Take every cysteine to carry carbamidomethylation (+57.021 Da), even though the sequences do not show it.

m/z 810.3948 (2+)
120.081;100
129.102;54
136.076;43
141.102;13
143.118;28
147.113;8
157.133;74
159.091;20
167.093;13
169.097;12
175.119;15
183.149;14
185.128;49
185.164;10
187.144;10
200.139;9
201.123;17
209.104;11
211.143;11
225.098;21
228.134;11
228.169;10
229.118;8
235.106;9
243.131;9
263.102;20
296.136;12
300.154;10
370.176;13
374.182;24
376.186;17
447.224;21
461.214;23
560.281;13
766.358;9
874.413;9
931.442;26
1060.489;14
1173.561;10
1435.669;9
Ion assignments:
120.081: imm F
157.133: a2
159.091: imm W
185.128: b2
200.139: QV-CO internal
201.123: DL-CO internal
209.104: HA internal
225.098: SH internal
228.134: QV internal
229.118: DL internal
235.106: FD-CO internal
243.131: LE internal
263.102: FD internal
296.136: SHA internal
300.154: LEG internal
374.182: y3
376.186: IFD internal
447.224: b4
461.214: y4
560.281: y5
766.358: y13-NH3 2+
874.413: y7
931.442: y8
1173.561: y10
1435.669: y12
Rank 1: AIFDLEGWQVSHAF
Confidence: confident
Also possible: none found
Elemental formula: C77H106N18O21 | Theoretical neutral mass: 1618.7780 Da | Matched intensity: 67% | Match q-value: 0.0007 | Residues the ladder does not order: A1-I2, F3-D4, L5-E6, W8-Q9, H12-F14

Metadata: Recorded for this sample: material: liver. Digested with trypsin. The peptide ions were fragmented by HCD.